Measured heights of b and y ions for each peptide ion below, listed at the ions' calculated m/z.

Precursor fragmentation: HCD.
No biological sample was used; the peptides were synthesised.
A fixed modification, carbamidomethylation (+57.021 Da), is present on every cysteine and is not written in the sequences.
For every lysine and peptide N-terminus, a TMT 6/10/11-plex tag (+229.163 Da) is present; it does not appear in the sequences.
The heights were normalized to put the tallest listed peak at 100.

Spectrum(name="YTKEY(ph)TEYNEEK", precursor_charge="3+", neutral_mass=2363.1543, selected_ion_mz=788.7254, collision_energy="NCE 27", msms=[(376.28, 50, "y1"), (393.23, 20, "b1"), (426.27, 22, "b3++"), (490.79, 23, "b4++"), (494.28, 11, "b2"), (505.32, 45, "y2"), (612.31, 37, "b5++"), (634.36, 30, "y3"), (662.83, 26, "b6++"), (727.35, 100, "b7++"), (748.40, 50, "y4"), (808.89, 91, "b8++"), (865.91, 46, "b9++"), (911.47, 34, "y5"), (930.43, 49, "b10++"), (935.95, 21, "y10++"), (986.47, 25, "y11++"), (994.95, 50, "b11++"), (1040.51, 10, "y6"), (1141.56, 10, "y7")])

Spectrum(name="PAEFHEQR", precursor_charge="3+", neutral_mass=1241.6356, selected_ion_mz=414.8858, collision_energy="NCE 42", msms=[(175.12, 100, "y1"), (285.14, 31, "y4++"), (303.18, 54, "y2"), (398.26, 71, "b2"), (432.22, 39, "y3"), (527.30, 80, "b3"), (569.28, 24, "y4"), (674.37, 17, "b4"), (716.35, 5, "y5"), (916.43, 5, "y7")])

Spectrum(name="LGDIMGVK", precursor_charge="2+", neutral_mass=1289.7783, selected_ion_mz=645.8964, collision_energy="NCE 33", msms=[(343.25, 37, "b1"), (376.28, 44, "y1"), (400.28, 10, "b2"), (475.34, 6, "y2"), (515.30, 100, "b3"), (532.37, 29, "y3"), (628.39, 18, "b4"), (663.41, 22, "y4"), (759.43, 9, "b5"), (776.49, 33, "y5"), (816.45, 6, "b6"), (891.52, 3, "y6"), (915.52, 8, "b7"), (948.54, 15, "y7")])

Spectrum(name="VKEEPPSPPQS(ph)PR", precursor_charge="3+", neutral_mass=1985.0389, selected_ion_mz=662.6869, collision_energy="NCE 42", msms=[(175.12, 36, "y1"), (272.17, 100, "y2"), (329.24, 15, "b1"), (343.75, 11, "b2++"), (408.27, 44, "b3++"), (472.79, 86, "b4++"), (521.32, 68, "b5++"), (569.85, 5, "b6++"), (613.36, 42, "b7++"), (661.89, 4, "b8++"), (686.50, 5, "b2"), (761.33, 2, "y6"), (815.54, 11, "b3"), (1041.63, 2, "b5"), (1225.72, 3, "b7")])

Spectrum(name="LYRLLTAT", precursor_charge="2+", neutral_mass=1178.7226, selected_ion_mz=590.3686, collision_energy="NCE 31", msms=[(120.07, 17, "y1"), (191.10, 19, "y2"), (292.15, 6, "y3"), (343.25, 23, "b1"), (388.26, 10, "b4++"), (444.80, 25, "b5++"), (495.32, 54, "b6++"), (506.32, 9, "b2"), (530.84, 100, "b7++"), (662.42, 6, "b3"), (674.42, 5, "y6"), (775.50, 6, "b4"), (837.48, 31, "y7"), (888.59, 11, "b5"), (989.63, 9, "b6"), (1060.67, 6, "b7")])

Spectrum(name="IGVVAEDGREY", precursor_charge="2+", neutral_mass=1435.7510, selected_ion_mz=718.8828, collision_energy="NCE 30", msms=[(182.08, 3, "y1"), (311.12, 1, "y2"), (343.25, 26, "b1"), (400.28, 12, "b2"), (467.22, 1, "y3"), (499.34, 22, "b3"), (524.25, 100, "y4"), (563.82, 17, "b9++"), (598.41, 20, "b4"), (628.35, 10, "b10++"), (639.27, 20, "y5"), (669.45, 13, "b5"), (768.32, 3, "y6"), (798.49, 16, "b6"), (839.35, 5, "y7"), (913.52, 32, "b7"), (938.42, 6, "y8"), (970.54, 2, "b8"), (1037.49, 2, "y9"), (1094.51, 12, "y10")])